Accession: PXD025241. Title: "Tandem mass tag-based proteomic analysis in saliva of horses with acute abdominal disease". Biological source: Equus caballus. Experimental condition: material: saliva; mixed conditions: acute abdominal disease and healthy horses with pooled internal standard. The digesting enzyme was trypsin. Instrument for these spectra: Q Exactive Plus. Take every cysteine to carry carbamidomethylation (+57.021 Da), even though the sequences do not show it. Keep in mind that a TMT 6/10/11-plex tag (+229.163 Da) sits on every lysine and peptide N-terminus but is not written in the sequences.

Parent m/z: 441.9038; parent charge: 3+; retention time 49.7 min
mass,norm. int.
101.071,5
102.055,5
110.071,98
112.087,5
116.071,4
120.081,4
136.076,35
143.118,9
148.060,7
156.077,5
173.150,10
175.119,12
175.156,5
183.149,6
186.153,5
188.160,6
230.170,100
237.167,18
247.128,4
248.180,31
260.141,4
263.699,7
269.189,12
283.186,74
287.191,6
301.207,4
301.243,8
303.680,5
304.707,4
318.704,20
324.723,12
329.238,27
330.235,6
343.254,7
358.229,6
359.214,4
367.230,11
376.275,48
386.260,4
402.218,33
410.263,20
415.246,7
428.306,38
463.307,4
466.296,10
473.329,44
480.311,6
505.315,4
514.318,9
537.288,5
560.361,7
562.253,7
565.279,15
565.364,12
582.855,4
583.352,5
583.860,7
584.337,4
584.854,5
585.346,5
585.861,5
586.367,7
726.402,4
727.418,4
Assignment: GDYNGDPK - fairly high
Modified residues: only the fixed ones
Elemental formula: C52[13C]8H92N12[15N]2O19
Precursor mass error: +1.8 ppm
Intensity explained: 33%
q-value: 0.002
Source protein: Fc gamma binding protein (FCGBP, A0A3Q2I7S8)
Species: Equus caballus
Specificity: one end was not made by the enzyme
Stretches of unproven order: N4-D6
Marked peaks: 376.275 (y(1) +K); 473.329 (y(2) +P); 237.167 (y(2) 2+); 287.191 (b(1) +G); 402.218 (b(2) +D); 565.279 (b(3) +Y); 537.288 (a(3)); 136.076 (immonium Y); 230.170 (tag ion)